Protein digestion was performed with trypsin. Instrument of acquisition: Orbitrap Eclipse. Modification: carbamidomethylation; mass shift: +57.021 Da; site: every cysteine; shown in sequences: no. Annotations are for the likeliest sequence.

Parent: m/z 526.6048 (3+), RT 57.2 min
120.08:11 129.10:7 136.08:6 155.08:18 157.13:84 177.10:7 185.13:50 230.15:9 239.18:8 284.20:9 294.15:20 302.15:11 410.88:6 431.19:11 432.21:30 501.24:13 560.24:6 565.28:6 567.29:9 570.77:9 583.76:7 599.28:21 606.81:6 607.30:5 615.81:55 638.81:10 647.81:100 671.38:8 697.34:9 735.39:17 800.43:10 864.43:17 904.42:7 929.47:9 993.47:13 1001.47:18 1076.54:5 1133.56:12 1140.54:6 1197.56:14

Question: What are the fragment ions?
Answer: 294.15 (y2) | 565.28 (y4) | 735.39 (y6) | 864.43 (y7) | 993.47 (y8) | 1140.54 (y9) | 570.77 (y9(2+)) | 1197.56 (y10) | 599.28 (y10(2+)) | 647.81 (y11(2+)) | 432.21 (y11(3+)) | 697.34 (y12(2+)) | 185.13 (b2) | 284.20 (b3) | 129.10 (y1-H2O) | 230.15 (y2-CH4SO) | 671.38 (y6-CH4SO) | 800.43 (y7-CH4SO) | 929.47 (y8-CH4SO) | 1076.54 (y9-CH4SO) | 1133.56 (y10-CH4SO) | 567.29 (y10-CH4SO(2+)) | 615.81 (y11-CH4SO(2+)) | 638.81 (y11-H2O(2+)) | 157.13 (a2) | 155.08 (internal PG) | 302.15 (internal PGF) | 431.19 (internal PGFE) | 560.24 (internal PGFEE) | 120.08 (immonium F)

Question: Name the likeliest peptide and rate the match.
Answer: ALVPGFEEGIRDM[Oxidation]K (almost certain, 99%)